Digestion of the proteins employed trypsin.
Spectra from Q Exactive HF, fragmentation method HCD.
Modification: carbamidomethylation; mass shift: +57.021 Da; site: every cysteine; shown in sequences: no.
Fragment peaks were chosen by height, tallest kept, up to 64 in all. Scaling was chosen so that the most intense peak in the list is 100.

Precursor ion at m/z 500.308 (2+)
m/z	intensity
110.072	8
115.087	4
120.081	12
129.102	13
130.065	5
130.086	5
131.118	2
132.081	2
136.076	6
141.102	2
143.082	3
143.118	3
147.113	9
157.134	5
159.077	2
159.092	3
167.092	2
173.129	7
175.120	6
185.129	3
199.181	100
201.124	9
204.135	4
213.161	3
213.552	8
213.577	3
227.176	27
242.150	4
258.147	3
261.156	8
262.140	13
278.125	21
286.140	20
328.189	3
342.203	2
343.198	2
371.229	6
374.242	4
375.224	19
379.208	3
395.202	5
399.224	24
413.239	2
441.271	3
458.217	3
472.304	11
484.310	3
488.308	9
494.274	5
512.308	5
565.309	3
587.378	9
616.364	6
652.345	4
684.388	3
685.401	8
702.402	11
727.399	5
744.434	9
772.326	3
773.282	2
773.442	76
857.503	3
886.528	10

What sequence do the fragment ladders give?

A precursor at m/z 500.308 with charge 2+ means a neutral mass of 998.601 Da.

y series | from C-terminus | start H2O + H+ (19.018):
y1 147.113: +128.095 = K
y2 262.140: +115.027 = D
y3 375.224: +113.084 = L/I
y4 488.308: +113.084 = L/I
y5 587.378: +99.070 = V
y6 702.402: +115.024 = D
y7 773.442: +71.040 = A
y8 886.528: +113.086 = L/I
From: last y ion; to: whole peptide (MH+); difference: 113.08 = L/I

b series, read from the N-terminus, starting from a proton (1.007):
b2 227.176: +226.169 = a mass that would fit L/I + L/I
b(n) 413.239: +186.063 = a gap that fits W, or A + D, or E + G (order open)
b(n) 512.308: +99.069 = V

For the matched peptide, LIADVIIDK, the calculated mass is 998.601 Da. Note that the steps do not separate L from I.

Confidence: confident
Peaks accounted for: 199.181 -> a(2); 773.442 -> y(7); 227.176 -> b(2); 399.224 -> internal-IADV; 286.140 -> internal-ADV; 375.224 -> y(3); 129.102 -> y(1)-18; 262.140 -> y(2); 702.402 -> y(6); 886.528 -> y(8); 147.113 -> y(1); 488.308 -> y(4); 587.378 -> y(5); 512.308 -> b(5); 130.086 -> y(1)-17; 157.134 -> internal-IA-28; 684.388 -> y(6)-18; 328.189 -> internal-DVI; 185.129 -> internal-IA; 213.161 -> internal-VI; 484.310 -> a(5); 441.271 -> internal-DVII; 413.239 -> b(4); 342.203 -> internal-IID